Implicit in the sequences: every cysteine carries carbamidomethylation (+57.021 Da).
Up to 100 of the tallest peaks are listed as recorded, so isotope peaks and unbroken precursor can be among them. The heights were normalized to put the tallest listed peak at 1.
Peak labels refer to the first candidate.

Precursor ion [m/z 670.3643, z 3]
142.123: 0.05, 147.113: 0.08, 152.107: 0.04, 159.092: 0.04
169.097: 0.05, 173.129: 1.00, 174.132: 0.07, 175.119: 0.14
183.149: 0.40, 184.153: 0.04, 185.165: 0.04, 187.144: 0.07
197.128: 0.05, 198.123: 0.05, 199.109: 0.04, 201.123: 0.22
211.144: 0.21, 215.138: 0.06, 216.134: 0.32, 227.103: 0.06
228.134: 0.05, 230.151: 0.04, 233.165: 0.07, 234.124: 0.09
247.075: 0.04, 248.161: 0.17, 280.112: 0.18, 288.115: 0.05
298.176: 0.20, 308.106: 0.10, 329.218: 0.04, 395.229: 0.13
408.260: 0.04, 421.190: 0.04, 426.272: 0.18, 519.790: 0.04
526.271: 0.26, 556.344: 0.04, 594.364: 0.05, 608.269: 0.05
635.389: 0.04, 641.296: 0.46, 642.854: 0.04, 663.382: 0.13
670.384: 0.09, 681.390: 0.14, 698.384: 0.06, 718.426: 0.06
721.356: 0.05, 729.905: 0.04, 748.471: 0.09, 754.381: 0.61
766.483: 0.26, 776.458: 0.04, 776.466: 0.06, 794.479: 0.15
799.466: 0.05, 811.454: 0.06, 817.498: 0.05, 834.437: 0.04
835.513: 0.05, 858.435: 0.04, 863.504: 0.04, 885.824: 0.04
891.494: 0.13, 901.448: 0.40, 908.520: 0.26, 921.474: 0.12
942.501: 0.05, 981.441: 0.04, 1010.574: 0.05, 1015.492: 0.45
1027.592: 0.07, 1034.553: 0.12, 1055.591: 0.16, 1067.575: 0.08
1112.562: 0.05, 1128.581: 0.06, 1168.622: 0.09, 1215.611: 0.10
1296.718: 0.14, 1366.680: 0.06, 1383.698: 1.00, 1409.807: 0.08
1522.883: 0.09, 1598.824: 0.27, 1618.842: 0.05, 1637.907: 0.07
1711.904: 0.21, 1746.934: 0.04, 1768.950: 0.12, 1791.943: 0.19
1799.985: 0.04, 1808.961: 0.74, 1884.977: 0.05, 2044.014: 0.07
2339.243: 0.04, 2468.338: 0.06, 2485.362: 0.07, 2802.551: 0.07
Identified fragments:
* 147.113 = y1 +K
* 248.161 = y2 +T
* 395.229 = y3 +F
* 526.271 = y4 +M
* 641.296 = y5 +D
* 754.381 = y6 +I
* 901.448 = y7 +F
* 1015.492 = y8 +N
* 1128.581 = y9 +I
* 1215.611 = y10 +S
* 1383.698 = y12 +PA
* 1598.824 = y14 +SK
* 1711.904 = y15 +L
* 1808.961 = y16 +P
* 201.123 = b2 +SL
* 298.176 = b3 +P
* 794.479 = b8
* 230.151 = y2-18
* 1366.680 = y12-17
* 1791.943 = y16-17
* 776.466 = b8-18
* 863.504 = b9-18
* 173.129 = a2
* 766.483 = a8
* 169.097 = int PA
* 183.149 = int LP-28
* 198.123 = int SK-18
* 211.144 = int LP
* 216.134 = int SK
* 228.134 = int IN
* 247.075 = int DM
* 329.218 = int LSK
* 426.272 = int PLSK
* 594.364 = int PLSKPA
* 174.132 = a2 isotope
* 184.153 = int LP-28 isotope
Possible peptides:
  SLPLSKPASINFIDMFTK 99%
Mods: none | Formula: C93H149N21O26S | Precursor mass error: +0.4 ppm | Intensity explained: 65% | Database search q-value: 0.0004 | Source protein: BRO1 domain-containing protein (NEMVEDRAFT_v1g181204, A7RRP2) | Protein positions: 340-357

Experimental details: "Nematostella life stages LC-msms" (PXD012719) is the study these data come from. The sample analysed here came from Nematostella vectensis. Protease used: trypsin. Measurements were performed with Q Exactive as the instrument. The software merged each recognised isotope cluster into one peak at charge 1.